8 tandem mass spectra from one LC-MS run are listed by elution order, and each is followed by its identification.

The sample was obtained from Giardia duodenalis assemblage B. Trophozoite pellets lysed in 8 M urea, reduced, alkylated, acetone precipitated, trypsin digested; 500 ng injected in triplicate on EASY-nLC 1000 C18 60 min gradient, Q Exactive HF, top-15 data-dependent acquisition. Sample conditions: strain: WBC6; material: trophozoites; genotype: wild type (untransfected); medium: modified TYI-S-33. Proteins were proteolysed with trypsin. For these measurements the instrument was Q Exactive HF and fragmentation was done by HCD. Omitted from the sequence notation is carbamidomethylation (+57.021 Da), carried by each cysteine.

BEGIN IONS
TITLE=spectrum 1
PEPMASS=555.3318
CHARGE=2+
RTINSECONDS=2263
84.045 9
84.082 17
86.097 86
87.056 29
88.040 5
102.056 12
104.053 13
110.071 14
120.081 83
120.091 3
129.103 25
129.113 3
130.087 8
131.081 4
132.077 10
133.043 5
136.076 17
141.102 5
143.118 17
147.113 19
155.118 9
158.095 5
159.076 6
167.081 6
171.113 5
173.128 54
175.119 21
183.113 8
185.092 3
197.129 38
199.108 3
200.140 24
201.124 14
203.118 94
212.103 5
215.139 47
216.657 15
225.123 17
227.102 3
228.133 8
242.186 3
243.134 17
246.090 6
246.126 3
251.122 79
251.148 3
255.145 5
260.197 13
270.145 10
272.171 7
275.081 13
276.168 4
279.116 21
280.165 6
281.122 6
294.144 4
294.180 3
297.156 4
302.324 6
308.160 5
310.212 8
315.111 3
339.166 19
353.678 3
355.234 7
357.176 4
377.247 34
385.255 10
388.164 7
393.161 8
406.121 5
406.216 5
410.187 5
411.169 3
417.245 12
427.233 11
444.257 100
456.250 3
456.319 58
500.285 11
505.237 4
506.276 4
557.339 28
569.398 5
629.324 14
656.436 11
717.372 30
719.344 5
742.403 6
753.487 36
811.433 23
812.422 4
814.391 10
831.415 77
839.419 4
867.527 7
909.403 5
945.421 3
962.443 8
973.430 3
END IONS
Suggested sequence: ELNPSIPVLK (99%)
Annotation: 147.113 y(1); 260.197 y(2); 456.319 y(4); 569.398 y(5); 656.436 y(6); 753.487 y(7); 377.247 y(7)^2+; 867.527 y(8); 243.134 b(2); 357.176 b(3); 129.103 y(1)-H2O; 130.087 y(1)-NH3; 242.186 y(2)-H2O; 225.123 b(2)-H2O; 339.166 b(3)-H2O; 102.056 a(1); 215.139 a(2); 310.212 int(IPV); 84.045 immonium E-H2O; 84.082 immonium K-NH3; 86.097 immonium L/I; 87.056 immonium N

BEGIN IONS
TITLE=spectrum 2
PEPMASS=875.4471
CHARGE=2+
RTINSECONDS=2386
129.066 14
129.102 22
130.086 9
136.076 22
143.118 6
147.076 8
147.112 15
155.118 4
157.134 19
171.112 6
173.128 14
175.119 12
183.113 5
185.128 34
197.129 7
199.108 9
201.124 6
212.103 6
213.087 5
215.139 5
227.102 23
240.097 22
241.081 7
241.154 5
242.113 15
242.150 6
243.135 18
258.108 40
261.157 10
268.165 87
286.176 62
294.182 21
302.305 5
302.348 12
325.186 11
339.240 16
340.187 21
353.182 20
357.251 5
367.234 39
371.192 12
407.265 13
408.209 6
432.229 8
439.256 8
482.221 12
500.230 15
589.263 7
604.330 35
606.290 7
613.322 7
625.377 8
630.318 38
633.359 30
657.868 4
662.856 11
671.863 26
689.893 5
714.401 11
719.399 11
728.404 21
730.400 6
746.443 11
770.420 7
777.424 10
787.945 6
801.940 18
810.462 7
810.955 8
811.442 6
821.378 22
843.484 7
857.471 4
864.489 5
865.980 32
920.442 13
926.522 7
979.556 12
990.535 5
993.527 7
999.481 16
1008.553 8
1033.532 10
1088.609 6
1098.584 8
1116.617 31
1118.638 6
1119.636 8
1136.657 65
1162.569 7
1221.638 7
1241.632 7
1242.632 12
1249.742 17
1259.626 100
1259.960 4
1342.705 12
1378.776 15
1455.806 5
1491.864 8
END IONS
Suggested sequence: AVQTEDIEFIPVSSSK (90%)
Annotation: 147.112 y(1); 408.209 y(4); 604.330 y(6); 864.489 y(8); 993.527 y(9); 1221.638 y(11); 171.112 b(2); 1342.705 b(12); 129.102 y(1)-H2O; 130.086 y(1)-NH3; 1088.609 y(10)-H2O; 143.118 a(2)

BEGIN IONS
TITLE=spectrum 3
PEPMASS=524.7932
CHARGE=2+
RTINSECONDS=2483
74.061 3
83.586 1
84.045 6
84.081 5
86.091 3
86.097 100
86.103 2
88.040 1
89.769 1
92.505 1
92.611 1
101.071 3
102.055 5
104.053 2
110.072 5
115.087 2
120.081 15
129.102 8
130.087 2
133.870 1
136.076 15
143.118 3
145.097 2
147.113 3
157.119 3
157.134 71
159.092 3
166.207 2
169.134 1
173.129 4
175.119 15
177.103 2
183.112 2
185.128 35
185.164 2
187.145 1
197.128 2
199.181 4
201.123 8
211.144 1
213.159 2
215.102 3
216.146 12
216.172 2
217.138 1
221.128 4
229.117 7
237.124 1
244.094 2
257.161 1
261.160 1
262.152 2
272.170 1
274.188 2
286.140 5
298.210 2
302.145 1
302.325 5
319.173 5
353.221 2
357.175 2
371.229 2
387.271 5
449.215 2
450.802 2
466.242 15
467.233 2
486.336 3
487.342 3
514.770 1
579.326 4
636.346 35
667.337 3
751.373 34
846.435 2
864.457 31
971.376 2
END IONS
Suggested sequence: AIIDGIFGSR (99%)
Annotation: 175.119 y(1); 262.152 y(2); 319.173 y(3); 466.242 y(4); 579.326 y(5); 636.346 y(6); 751.373 y(7); 864.457 y(8); 185.128 b(2); 298.210 b(3); 302.145 y(3)-NH3; 449.215 y(4)-NH3; 157.134 a(2); 201.123 int(ID-CO); 229.117 int(ID); 261.160 int(IF); 286.140 int(IDG); 86.097 immonium L/I; 88.040 immonium D; 120.081 immonium F

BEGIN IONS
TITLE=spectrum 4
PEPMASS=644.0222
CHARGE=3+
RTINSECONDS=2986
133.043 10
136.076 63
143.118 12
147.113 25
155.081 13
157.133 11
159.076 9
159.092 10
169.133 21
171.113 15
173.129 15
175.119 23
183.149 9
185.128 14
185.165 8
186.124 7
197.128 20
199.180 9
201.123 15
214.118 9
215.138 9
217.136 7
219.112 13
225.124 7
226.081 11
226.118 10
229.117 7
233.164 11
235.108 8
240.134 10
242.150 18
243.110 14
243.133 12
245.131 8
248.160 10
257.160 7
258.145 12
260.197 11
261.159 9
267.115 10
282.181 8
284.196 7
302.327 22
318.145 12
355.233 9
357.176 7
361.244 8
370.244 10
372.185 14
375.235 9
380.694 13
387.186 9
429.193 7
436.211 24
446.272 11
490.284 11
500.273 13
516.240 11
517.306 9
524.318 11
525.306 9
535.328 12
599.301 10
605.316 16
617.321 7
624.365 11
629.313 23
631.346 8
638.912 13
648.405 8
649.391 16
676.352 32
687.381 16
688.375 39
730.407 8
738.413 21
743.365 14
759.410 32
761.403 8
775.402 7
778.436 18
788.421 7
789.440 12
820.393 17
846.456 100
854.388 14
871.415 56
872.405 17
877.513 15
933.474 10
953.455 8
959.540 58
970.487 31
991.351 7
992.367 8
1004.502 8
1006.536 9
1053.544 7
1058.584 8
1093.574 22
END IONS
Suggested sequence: DKPLAVNVSEVEFLELK (90%)
Annotation: 147.113 y(1); 260.197 y(2); 649.391 y(5); 778.436 y(6); 877.513 y(7); 1006.536 y(8); 1093.574 y(9); 525.306 b(5); 624.365 b(6); 738.413 b(7); 1053.544 b(10); 761.403 y(6)-NH3; 226.118 b(2)-H2O
Apparently also in the isolation window: KEELENQVIGLADELTK (3+, m/z 643.68): 248.160 y(2); 258.145 b(2); 361.244 y(3); 387.186 b(3); 490.284 y(4); 500.273 b(4); 605.316 y(5); 629.313 b(5); 676.352 y(6); 846.456 y(8); 871.415 b(7); 959.540 y(9); 970.487 b(8)

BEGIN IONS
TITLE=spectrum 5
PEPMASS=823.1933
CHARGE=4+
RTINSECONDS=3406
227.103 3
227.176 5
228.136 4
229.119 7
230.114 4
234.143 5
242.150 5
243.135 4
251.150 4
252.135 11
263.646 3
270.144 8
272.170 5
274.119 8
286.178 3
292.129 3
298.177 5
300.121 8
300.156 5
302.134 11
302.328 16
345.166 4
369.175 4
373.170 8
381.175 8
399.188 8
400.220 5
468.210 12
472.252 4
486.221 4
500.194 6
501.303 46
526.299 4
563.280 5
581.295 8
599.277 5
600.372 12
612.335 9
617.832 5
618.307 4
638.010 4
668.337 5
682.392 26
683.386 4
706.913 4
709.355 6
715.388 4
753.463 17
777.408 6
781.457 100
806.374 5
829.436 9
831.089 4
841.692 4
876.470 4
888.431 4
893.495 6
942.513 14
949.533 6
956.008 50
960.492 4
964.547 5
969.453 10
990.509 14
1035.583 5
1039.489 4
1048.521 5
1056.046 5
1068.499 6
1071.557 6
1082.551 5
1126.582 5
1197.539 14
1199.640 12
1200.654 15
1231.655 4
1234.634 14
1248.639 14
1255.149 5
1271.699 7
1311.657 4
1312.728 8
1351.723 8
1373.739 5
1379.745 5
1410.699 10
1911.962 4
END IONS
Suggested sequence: VRDTPIVPATESLPSAEDVKEILNDVPGLSK (90%)
Annotation: 234.143 y(2); 501.303 y(5); 251.150 y(5)^2+; 600.372 y(6); 715.388 y(7); 829.436 y(8); 942.513 y(9); 1312.728 y(12); 956.008 y(18)^2+; 1056.046 y(20)^2+; 1255.149 y(24)^2+; 472.252 b(4); 682.392 b(6); 781.457 b(7); 949.533 b(9); 1379.745 b(13); 242.150 y(5)-H2O^2+; 1248.639 b(12)-H2O; 227.176 int(IL); 252.135 int(PAT-H2O); 270.144 int(PAT); 302.134 int(ATE); 369.175 int(DVPG); 399.188 int(PATE); 486.221 int(PATES); 500.194 int(PSAED)

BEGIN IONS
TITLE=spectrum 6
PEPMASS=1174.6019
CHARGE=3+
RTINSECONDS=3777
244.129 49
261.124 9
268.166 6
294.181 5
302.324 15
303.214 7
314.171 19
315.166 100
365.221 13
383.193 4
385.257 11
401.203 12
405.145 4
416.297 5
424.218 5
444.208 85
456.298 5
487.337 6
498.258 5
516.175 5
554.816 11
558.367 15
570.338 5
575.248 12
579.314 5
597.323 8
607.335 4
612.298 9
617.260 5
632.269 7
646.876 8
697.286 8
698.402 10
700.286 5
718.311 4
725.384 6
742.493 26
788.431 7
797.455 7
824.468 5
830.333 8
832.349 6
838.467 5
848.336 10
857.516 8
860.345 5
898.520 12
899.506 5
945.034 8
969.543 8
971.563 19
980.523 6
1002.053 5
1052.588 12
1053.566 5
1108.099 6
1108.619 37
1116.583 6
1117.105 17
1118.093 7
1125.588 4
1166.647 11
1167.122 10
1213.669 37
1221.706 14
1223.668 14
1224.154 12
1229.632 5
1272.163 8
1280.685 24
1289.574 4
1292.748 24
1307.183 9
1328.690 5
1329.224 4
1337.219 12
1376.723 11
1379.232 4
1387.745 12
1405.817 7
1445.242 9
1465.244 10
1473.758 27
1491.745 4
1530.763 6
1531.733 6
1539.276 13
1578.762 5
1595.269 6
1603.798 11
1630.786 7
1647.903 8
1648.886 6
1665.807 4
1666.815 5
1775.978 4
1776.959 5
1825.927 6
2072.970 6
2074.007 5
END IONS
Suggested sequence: SLVEM[+15.9949]GDTLNNVETNLQNQIAIHNDAIAALRK (99%)
Annotation: 303.214 y(2); 416.297 y(3); 487.337 y(4); 558.367 y(5); 742.493 y(7); 857.516 y(8); 971.563 y(9); 1108.619 y(10); 554.816 y(10)^2+; 1221.706 y(11); 1292.748 y(12); 646.876 y(12)^2+; 1405.817 y(13); 1647.903 y(15); 824.468 y(15)^2+; 1775.978 y(16); 945.034 y(17)^2+; 1002.053 y(18)^2+; 1052.588 y(19)^2+; 1117.105 y(20)^2+; 1166.647 y(21)^2+; 1223.668 y(22)^2+; 1280.685 y(23)^2+; 1337.219 y(24)^2+; 1387.745 y(25)^2+; 1445.242 y(26)^2+; 1473.758 y(27)^2+; 1108.099 y(20)-H2O^2+; 1272.163 y(23)-NH3^2+; 1328.690 y(24)-NH3^2+; 1379.232 y(25)-NH3^2+; 1465.244 y(27)-NH3^2+; 444.208 int(DTLN)

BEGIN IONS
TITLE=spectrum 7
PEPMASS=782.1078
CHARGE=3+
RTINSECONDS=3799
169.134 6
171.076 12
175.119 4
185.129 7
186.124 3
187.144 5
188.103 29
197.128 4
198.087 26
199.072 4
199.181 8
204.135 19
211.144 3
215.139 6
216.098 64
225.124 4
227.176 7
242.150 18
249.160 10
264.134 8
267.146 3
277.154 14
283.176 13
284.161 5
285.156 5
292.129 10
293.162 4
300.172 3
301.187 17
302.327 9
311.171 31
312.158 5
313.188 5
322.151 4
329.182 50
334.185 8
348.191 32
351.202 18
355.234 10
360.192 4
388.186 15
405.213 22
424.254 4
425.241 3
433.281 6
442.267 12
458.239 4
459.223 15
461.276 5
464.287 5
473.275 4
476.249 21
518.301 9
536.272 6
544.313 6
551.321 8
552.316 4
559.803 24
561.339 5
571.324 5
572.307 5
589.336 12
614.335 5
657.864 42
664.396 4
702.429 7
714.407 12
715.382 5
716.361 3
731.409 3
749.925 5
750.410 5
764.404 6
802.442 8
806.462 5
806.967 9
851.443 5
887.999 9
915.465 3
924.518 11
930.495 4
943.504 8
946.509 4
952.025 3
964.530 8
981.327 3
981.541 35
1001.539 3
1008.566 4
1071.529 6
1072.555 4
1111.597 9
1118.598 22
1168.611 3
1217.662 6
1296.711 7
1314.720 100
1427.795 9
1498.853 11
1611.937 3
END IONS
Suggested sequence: NTLLQYIAIPVHGPYLSLFGK (99%)
Annotation: 204.135 y(2); 351.202 y(3); 464.287 y(4); 551.321 y(5); 664.396 y(6); 924.518 y(8); 981.541 y(9); 1118.598 y(10); 559.803 y(10)^2+; 1217.662 y(11); 1314.720 y(12); 657.864 y(12)^2+; 1427.795 y(13); 714.407 y(13)^2+; 1498.853 y(14); 749.925 y(14)^2+; 1611.937 y(15); 806.462 y(15)^2+; 887.999 y(16)^2+; 952.025 y(17)^2+; 1008.566 y(18)^2+; 216.098 b(2); 329.182 b(3); 442.267 b(4); 186.124 y(2)-H2O; 1296.711 y(12)-H2O; 198.087 b(2)-H2O; 199.072 b(2)-NH3; 311.171 b(3)-H2O; 312.158 b(3)-NH3; 424.254 b(4)-H2O; 425.241 b(4)-NH3; 552.316 b(5)-H2O; 715.382 b(6)-H2O; 716.361 b(6)-NH3; 188.103 a(2); 301.187 a(3); 169.134 int(PV-CO); 185.129 int(IA); 187.144 int(TL-CO); 197.128 int(PV); 199.181 int(LL-CO); 211.144 int(IP); 215.139 int(TL); 227.176 int(LL); 242.150 int(LQ); 249.160 int(YI-CO); 264.134 int(QY-CO); 277.154 int(YI); 292.129 int(QY); 334.185 int(PVH); 348.191 int(YIA); 355.234 int(LLQ); 405.213 int(LQY); 461.276 int(YIAI); 476.249 int(QYIA); 518.301 int(LLQY); 806.967 y(15)^2+ isotope

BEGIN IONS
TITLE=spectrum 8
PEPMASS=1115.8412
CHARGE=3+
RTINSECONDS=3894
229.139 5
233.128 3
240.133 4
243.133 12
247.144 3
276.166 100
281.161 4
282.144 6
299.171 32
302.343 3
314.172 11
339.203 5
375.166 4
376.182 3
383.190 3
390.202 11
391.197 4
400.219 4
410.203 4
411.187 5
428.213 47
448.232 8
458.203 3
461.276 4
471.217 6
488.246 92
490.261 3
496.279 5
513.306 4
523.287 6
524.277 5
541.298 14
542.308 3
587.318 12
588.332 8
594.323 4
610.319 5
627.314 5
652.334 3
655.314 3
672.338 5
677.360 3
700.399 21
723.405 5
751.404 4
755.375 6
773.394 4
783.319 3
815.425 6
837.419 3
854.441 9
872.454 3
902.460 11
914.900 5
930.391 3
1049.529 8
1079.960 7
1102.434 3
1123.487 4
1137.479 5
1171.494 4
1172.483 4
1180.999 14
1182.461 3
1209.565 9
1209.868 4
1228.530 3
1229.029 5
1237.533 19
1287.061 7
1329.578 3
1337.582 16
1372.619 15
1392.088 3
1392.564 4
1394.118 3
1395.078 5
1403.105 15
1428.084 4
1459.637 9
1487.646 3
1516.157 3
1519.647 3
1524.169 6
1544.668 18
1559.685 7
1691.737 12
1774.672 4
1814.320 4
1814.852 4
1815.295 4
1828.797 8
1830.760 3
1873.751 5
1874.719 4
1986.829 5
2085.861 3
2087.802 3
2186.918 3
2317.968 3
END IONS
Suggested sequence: NLAEIMTVLSDNSEHFGDYCFSDLVPDTR (99%)
Annotation: 276.166 y(2); 391.197 y(3); 488.246 y(4); 587.318 y(5); 700.399 y(6); 815.425 y(7); 902.460 y(8); 1049.529 y(9); 1209.565 y(10); 1372.619 y(11); 1487.646 y(12); 1544.668 y(13); 1691.737 y(14); 1828.797 y(15); 914.900 y(15)^2+; 1079.960 y(18)^2+; 1137.479 y(19)^2+; 1180.999 y(20)^2+; 1237.533 y(21)^2+; 1287.061 y(22)^2+; 1337.582 y(23)^2+; 1403.105 y(24)^2+; 1459.637 y(25)^2+; 1524.169 y(26)^2+; 1559.685 y(27)^2+; 299.171 b(3); 428.213 b(4); 541.298 b(5); 672.338 b(6); 773.394 b(7); 872.454 b(8); 471.217 y(4)-NH3; 1172.483 y(20)-NH3^2+; 1228.530 y(21)-H2O^2+; 1229.029 y(21)-NH3^2+; 1394.118 y(24)-H2O^2+; 281.161 b(3)-H2O; 282.144 b(3)-NH3; 410.203 b(4)-H2O; 411.187 b(4)-NH3; 523.287 b(5)-H2O; 524.277 b(5)-NH3; 655.314 b(6)-NH3; 755.375 b(7)-H2O; 854.441 b(8)-H2O; 400.219 a(4); 513.306 a(5); 243.133 int(EI); 314.172 int(LAE)